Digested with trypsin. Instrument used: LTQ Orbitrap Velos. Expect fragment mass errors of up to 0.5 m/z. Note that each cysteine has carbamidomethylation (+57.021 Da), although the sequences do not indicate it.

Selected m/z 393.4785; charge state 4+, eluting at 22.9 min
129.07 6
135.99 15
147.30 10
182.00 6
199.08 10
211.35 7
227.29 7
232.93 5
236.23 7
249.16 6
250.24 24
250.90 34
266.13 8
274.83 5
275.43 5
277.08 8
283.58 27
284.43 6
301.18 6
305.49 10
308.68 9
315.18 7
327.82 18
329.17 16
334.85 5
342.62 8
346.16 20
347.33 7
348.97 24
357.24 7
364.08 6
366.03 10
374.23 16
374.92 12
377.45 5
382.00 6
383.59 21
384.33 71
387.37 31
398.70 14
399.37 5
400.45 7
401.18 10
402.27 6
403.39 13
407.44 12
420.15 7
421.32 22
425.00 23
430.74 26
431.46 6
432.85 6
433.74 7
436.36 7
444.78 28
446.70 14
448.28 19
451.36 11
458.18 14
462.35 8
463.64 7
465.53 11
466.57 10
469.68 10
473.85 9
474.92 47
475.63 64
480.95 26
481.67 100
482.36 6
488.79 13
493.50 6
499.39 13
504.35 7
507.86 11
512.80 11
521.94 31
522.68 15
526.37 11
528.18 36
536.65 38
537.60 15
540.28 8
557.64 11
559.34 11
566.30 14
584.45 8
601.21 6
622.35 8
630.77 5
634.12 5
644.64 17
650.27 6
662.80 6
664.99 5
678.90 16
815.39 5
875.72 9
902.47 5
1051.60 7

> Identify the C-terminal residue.
K, lysine.

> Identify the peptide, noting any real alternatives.
RKVDYILVYHHK
Conf.: 99%

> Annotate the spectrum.
- 135.99: imm. Y
- 147.30: y1
- 250.24: b4++
- 266.13: y2-H2O or y6+++
- 384.33: b3
- 398.70: y6++
- 421.32: y3
- 444.78: b7++
- 475.63: b11+++
- 482.36: b4-NH3
- 499.39: b4
- 536.65: y8++
- 566.30: y4-H2O
- 584.45: y4
- 644.64: b10++

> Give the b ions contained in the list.
b3, b4, b7, b10 and b11.